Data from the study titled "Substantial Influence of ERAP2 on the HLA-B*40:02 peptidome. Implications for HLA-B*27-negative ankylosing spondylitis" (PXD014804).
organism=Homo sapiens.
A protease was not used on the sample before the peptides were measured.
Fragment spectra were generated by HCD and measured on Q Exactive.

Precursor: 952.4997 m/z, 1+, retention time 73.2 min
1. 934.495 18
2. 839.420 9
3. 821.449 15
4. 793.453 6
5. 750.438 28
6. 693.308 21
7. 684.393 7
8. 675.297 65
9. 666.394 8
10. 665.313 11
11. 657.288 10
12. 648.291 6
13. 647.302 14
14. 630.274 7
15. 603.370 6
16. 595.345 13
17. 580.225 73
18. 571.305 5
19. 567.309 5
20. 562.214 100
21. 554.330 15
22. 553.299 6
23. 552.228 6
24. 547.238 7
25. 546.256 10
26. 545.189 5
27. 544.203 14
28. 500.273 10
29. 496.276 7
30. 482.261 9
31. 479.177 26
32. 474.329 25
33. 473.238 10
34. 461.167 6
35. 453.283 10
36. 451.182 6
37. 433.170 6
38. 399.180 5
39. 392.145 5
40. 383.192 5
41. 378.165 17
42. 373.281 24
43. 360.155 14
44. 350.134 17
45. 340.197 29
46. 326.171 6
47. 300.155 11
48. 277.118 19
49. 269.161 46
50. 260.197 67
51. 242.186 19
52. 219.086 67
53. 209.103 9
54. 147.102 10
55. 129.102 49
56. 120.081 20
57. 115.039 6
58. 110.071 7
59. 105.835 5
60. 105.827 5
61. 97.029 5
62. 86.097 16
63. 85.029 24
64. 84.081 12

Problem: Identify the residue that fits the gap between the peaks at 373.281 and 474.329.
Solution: Gap 101.048: threonine (T), residue mass 101.048.

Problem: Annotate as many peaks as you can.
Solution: b5-H2O 562.214, b5 580.225, y2 260.197, b6-H2O 675.297, y6 750.438, b4 479.177, y4 474.329, y3 373.281, b6 693.308, Imm-F 120.081, FE internal 277.118, y2-H2O 242.186, prec-H2O 934.495, FET internal 378.165, b3 350.134, Imm-L/I 86.097, FET-H2O internal 360.155, Imm-K-NH3 84.081, a6 665.313, b4-H2O 461.167, y5 603.370, a5 552.228, a4 451.182, DFE internal 392.145

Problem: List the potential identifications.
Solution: SDFETIKL (99%)
Likely interfering peptide: GEIVTIAHL [z=1] - y2 269.161, b3 300.155, y3 340.197, y4 453.283, b5 500.273, y5 554.330, b7 684.393, b8 821.449